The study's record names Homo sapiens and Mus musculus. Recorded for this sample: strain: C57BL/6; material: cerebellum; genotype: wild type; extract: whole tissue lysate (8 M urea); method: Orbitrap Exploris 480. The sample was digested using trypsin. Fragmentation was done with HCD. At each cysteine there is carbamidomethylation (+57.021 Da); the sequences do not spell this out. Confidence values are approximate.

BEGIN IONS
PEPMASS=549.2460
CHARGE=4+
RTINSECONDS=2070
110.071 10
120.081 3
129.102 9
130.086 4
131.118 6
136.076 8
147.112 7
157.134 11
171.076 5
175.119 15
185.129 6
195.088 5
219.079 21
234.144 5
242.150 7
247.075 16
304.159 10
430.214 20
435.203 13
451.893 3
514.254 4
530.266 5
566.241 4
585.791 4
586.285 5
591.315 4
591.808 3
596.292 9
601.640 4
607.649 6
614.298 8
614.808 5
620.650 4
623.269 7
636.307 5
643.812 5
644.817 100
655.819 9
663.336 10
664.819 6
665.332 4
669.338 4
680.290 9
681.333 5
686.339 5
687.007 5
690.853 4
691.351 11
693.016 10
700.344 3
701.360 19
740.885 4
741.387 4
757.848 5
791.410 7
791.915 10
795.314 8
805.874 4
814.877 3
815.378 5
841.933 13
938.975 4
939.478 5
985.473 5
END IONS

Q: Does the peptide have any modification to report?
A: Nope.

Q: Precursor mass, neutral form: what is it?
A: Take the m/z, subtract 1.00728, multiply what remains by 4, and you get 2192.955 Da.

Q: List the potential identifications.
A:
#1 RLEDDRAWQGTADGGMMER (0.90)

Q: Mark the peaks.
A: y1+ (175.119); y2+ (304.159); y3+ (435.203); b4+ (514.254); y4+ (566.241); b9++ (585.791); b10++ (614.298); y5+ (623.269); b11-H2O++ (655.819); b11++ (664.819); y6+ (680.290); b12++ (700.344); b13++ (757.848); y7+ (795.314); b15-H2O++ (805.874); b15++ (814.877); b15++ isotope (815.378)

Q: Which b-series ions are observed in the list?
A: b4, b9, b10, b11, b12, b13 and b15.

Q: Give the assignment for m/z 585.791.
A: The ion at m/z 585.791 is b9++, corresponding to the first 9 residues (RLEDDRAWQ), charge 2+.